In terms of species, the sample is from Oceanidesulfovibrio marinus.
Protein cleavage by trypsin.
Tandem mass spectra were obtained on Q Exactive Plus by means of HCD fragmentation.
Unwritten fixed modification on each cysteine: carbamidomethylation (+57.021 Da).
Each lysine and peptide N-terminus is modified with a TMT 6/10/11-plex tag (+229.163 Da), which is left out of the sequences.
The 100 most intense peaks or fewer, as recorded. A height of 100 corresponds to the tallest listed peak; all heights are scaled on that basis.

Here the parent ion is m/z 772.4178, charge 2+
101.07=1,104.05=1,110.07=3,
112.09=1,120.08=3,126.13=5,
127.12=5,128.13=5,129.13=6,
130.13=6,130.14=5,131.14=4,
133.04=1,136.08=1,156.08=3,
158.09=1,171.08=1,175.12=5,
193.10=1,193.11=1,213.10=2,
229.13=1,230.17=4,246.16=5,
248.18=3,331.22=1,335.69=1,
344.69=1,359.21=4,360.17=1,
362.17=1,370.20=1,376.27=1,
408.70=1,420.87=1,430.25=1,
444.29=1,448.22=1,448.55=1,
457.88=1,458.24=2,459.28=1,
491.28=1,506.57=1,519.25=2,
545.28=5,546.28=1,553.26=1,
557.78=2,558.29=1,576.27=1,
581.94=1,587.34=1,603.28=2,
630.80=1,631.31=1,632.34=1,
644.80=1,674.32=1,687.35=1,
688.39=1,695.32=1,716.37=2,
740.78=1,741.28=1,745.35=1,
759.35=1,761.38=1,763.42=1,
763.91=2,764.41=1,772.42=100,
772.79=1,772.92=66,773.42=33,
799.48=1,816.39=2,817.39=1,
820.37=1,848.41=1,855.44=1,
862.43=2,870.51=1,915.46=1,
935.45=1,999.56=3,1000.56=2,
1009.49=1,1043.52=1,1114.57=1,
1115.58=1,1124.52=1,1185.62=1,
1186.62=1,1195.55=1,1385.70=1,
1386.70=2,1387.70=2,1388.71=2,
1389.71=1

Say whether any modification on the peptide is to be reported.
No, none.

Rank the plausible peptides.
EADEAAVQALAAR
Estimated probability: 99%
Competing matches: nothing close

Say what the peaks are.
101.07 [imm(Q)]; 112.09 [imm(R-NH3)]; 126.13 [reporter]; 127.12 [reporter]; 128.13 [reporter]; 129.13 [reporter]; 130.13 [reporter]; 130.14 [reporter]; 131.14 [reporter]; 158.09 [y1-NH3+]; 175.12 [y1+]; 229.13 [y2-NH3+]; 230.17 [whole tag]; 246.16 [y2+]; 331.22 [a1+]; 359.21 [b1+]; 430.25 [b2+]; 491.28 [y10-H2O++]; 545.28 [b3+]; 546.28 [b3+ M+1]; 674.32 [b4+]; 763.42 [parent-H2O++]; 763.91 [parent-H2O++ M+1]; 764.41 [parent-H2O++ M+2]; 772.42 [parent++]; 772.92 [parent++ M+1]; 773.42 [parent++ M+2]; 799.48 [y8+]; 816.39 [b6+]; 817.39 [b6+ M+1]; 870.51 [y9+]; 915.46 [b7+]; 999.56 [y10+]; 1000.56 [y10+ M+1]; 1043.52 [b8+]; 1185.62 [y12+]; 1186.62 [y12+ M+1]
Apparently also in the isolation window: TQQTCSTSADFTEIASDAR (3+, m/z 773.37): 448.22 [y4+]; 459.28 [b2+]; 519.25 [y5+]; 587.34 [b3+]; 632.34 [y6+]; 688.39 [b4+]; 761.38 [y7+]; 848.41 [b5+]; 862.43 [y8+]; 935.45 [b6+]; 1009.49 [y9+]; 1124.52 [y10+]; 1195.55 [y11+]